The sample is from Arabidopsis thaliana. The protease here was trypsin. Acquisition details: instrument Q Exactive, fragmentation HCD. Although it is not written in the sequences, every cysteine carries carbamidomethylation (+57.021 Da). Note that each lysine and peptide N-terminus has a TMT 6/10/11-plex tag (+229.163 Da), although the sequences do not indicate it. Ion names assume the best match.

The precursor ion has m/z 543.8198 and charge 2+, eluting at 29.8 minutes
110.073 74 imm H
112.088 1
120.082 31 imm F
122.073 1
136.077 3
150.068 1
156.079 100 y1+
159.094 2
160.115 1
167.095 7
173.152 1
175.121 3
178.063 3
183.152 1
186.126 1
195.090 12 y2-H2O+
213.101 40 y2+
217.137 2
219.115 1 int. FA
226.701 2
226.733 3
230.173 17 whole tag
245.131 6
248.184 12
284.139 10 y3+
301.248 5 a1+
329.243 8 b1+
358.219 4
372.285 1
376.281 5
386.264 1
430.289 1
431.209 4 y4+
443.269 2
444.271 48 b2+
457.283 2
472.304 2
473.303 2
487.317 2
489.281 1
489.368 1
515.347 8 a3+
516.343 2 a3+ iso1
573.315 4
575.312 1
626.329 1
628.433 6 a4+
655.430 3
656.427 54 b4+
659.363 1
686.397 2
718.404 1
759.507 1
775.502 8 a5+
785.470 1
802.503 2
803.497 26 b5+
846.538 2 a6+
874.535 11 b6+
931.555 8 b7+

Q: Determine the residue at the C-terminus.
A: Histidine, written H.

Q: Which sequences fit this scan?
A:
* VDVIFAGH 0.99

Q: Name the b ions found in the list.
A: b1, b2, b4, b5, b6 and b7.

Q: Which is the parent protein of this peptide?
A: Bifunctional purple acid phosphatase 26 (PAP26, Q949Y3), residues 342 to 349; the same sequence is also encoded elsewhere (other genes: 1).

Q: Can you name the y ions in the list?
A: y1, y2, y3 and y4.